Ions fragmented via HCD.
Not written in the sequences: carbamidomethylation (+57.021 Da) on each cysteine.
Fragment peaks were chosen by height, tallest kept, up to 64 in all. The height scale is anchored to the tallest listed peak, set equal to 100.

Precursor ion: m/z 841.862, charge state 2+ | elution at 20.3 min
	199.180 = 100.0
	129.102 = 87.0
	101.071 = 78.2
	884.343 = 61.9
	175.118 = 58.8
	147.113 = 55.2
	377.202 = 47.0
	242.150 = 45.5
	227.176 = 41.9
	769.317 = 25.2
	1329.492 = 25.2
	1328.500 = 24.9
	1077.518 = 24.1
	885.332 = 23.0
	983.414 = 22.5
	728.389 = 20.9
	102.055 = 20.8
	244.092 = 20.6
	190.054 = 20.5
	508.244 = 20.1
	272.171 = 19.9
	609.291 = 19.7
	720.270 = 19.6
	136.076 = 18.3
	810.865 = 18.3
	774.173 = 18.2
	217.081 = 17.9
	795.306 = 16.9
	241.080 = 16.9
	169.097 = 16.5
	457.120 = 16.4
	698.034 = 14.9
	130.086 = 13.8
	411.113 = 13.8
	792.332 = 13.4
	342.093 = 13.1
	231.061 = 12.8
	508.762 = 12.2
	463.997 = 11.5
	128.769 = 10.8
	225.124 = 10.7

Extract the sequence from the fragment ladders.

Precursor: m/z 841.862; charge: 2+; neutral mass: 1681.709 Da.

For the y series, read from the C-terminus and start from water plus a proton (19.018):
y1 147.113: +128.095 = K
y3 377.202: +230.089 = a gap that could be E + T, or M + V
y4 508.244: +131.042 = M
y5 609.291: +101.047 = T
y6 769.317: +160.026 = C(+57.02)
y7 884.343: +115.026 = D
y8 983.414: +99.071 = V
y(n) 1328.500: +345.086 = residues left unassigned
Intact peptide (MH+) less the final y ion: 354.22 = residues left unassigned

Result: (354.22 Da)(345.086 Da)VDCTM(230.089 Da)K, incomplete where a mass is shown.

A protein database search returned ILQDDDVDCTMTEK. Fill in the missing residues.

The gap of 354.22 is ILQ, calculated 354.227.
The gap of 345.086 is DDD, calculated 345.081.
The gap of 230.089 is TE, calculated 230.090.
Calculated mass 1681.718 Da; observed 1681.709 Da.

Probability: 99%
Explained peaks: immonium Q = 101.07; immonium E = 102.06; y1-H2O = 129.10; y1-NH3 = 130.09; y1 = 147.11; a2 = 199.18; b2 = 227.18; y3 = 377.20; y4 = 508.24; y5 = 609.29; y12-NH3++ = 720.27; y6 = 769.32; y7 = 884.34; y8 = 983.41; y11 = 1328.50; y11 iso1 = 1329.49